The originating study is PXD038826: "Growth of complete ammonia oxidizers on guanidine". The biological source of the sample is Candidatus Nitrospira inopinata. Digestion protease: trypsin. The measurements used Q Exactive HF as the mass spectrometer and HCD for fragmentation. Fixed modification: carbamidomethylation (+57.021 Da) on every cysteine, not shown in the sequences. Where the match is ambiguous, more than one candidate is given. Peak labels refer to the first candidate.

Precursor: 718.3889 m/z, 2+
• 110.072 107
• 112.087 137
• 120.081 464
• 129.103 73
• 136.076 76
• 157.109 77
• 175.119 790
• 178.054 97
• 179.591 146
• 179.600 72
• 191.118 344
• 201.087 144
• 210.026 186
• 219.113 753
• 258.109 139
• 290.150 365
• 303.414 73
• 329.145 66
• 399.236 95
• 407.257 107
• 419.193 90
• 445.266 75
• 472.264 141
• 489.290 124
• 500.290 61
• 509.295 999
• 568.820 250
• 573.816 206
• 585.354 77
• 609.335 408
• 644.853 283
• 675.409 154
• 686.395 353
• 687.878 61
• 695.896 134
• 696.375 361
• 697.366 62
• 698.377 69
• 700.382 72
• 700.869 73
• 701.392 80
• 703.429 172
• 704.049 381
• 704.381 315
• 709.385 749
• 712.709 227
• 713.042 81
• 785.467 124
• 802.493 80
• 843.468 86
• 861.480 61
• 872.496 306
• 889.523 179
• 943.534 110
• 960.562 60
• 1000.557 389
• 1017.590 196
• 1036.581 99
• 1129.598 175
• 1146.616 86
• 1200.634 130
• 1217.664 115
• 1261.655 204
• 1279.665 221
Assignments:
* 112.087 = imm. R-NH3
* 120.081 = imm. F
* 157.109 = y1-H2O
* 175.119 = y1
* 191.118 = a2
* 201.087 = internal AE
* 219.113 = b2
* 258.109 = internal AEG
* 290.150 = b3
* 329.145 = internal AAEG
* 419.193 = b4
* 445.266 = y8²⁺
* 472.264 = y4-NH3
* 489.290 = y4
* 500.290 = y10-H2O²⁺
* 509.295 = y10²⁺
* 573.816 = y11²⁺
* 585.354 = y5-NH3
* 609.335 = y12²⁺
* 644.853 = y13²⁺
* 686.395 = y6-NH3
* 703.429 = y6
* 709.385 = p-H2O²⁺
* 785.467 = y7-NH3
* 802.493 = y7
* 872.496 = y8-NH3
* 889.523 = y8
* 943.534 = y9-NH3
* 960.562 = y9
* 1000.557 = y10-NH3
* 1017.590 = y10
* 1129.598 = y11-NH3
* 1146.616 = y11
* 1200.634 = y12-NH3
* 1217.664 = y12
* 1261.655 = b13
Leading candidate: FAAEGASVTITGRR
Confidence in the match: almost certain, 99%
Modifications: none | Elemental formula: C61H102N20O20 | Calculated mass: 1434.7579 Da | Error: +3.7 ppm | Explained intensity: 71% | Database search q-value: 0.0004 | Protein's organism: Candidatus Nitrospira | Residues whose order the peaks leave open: T9-I10, T11-R13